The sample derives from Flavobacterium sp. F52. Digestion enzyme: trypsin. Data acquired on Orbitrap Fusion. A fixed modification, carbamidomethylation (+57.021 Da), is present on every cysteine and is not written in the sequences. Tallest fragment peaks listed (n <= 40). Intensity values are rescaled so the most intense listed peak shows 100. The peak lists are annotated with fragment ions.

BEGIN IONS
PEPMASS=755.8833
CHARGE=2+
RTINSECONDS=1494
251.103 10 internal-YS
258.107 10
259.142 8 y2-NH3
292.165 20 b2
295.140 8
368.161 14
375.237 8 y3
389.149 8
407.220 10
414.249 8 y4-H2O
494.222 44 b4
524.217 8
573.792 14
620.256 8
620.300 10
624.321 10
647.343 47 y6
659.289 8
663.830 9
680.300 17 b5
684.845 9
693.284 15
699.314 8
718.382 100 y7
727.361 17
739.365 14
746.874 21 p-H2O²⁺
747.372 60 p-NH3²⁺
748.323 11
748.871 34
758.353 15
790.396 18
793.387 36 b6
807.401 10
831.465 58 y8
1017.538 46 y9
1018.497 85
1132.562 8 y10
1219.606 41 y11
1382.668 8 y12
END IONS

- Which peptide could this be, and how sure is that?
  KYSDWIASQGVTR (near certain)